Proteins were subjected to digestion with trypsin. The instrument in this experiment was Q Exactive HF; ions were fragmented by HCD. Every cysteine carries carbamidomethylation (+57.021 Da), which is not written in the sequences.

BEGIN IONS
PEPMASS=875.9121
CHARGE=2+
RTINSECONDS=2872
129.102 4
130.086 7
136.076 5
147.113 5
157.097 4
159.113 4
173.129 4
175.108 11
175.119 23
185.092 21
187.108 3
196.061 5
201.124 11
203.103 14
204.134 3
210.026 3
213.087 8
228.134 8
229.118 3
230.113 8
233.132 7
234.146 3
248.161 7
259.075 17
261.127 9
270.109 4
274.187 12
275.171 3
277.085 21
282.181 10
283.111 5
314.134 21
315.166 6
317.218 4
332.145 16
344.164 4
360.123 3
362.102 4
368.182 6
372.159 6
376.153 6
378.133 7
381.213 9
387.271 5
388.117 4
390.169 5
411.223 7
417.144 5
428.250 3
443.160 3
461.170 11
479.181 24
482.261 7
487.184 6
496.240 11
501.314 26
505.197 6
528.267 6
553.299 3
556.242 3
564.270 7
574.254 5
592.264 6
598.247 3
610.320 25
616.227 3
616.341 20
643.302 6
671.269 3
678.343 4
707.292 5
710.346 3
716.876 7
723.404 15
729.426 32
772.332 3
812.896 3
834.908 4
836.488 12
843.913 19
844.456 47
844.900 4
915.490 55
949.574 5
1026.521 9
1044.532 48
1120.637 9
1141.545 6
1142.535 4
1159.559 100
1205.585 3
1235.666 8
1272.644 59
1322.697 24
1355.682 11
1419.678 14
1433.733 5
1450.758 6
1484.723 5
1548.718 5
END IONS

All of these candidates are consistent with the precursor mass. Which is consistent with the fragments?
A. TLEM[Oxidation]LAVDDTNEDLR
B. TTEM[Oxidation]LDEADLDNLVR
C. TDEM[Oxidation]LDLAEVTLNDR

TTEM[Oxidation]LDEADLDNLVR, labeled B.

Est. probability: 99%
Assignments: 175.108 a2, 175.119 y1, 185.092 b2-H2O, 201.124 internal LD-CO, 203.103 b2, 228.134 internal NL, 229.118 internal LD, 233.132 internal M[Oxidation]L-CO, 259.075 internal EM[Oxidation]-H2O, 261.127 internal M[Oxidation]L, 274.187 y2, 277.085 internal EM[Oxidation], 314.134 b3-H2O, 332.145 b3, 360.123 internal TEM[Oxidation]-H2O, 372.159 internal EM[Oxidation]L-H2O, 376.153 internal M[Oxidation]LD, 378.133 internal TEM[Oxidation], 387.271 y3, 390.169 internal EM[Oxidation]L, 461.170 b4-H2O, 479.181 b4, 501.314 y4, 505.197 internal EM[Oxidation]LD, 528.267 b5-CH4SO, 564.270 a5, 574.254 b5-H2O, 592.264 b5, 616.341 y5, 678.343 y12-CH4SO²⁺, 707.292 b6, 710.346 y12²⁺, 729.426 y6, 772.332 b7-CH4SO, 843.913 prec-CH4SO²⁺, 844.456 y7, 915.490 y8, 1026.521 y9-H2O, 1044.532 y9, 1141.545 y10-H2O, 1142.535 y10-NH3, 1159.559 y10, 1272.644 y11, 1355.682 y12-CH4SO, 1419.678 y12, 1484.723 y13-CH4SO, 1548.718 y13